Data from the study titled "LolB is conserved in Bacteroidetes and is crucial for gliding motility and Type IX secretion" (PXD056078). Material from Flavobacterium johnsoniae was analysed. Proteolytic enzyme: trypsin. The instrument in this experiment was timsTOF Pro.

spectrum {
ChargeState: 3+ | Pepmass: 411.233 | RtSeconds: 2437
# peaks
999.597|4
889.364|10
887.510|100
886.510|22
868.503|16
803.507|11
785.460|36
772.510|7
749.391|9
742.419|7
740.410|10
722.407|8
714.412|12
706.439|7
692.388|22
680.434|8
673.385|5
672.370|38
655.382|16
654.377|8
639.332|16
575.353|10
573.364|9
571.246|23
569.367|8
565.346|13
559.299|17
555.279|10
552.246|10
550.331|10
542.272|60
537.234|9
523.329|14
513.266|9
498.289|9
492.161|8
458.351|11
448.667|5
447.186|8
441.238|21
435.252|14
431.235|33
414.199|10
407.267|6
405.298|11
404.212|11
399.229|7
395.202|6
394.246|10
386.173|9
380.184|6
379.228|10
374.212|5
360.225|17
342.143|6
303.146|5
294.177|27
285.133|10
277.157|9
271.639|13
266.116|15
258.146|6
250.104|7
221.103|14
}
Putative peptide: TMLTLIQHFK
Confidence: 99%
Mods: none; Matched intensity: 35%; Backbone bonds with an ion: 7 of 9; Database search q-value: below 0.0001; Organism: Flavobacterium johnsoniae; Precursor neutral mass: 1230.677 Da; Residues whose order the peaks leave open: T1-M2, F9-K10
Fragment matches: y4-NH3++ 271.639 | y2-NH3+ 277.157 | y2+ 294.177 | y3+ 431.235 | y7-NH3++ 435.252 | y4-NH3+ 542.272 | y4+ 559.299 | b6-H2O+ 655.382 | y5+ 672.370 | b6+ 673.385 | y6+ 785.460 | y7-H2O+ 868.503 | y7+ 886.510 | y8+ 999.597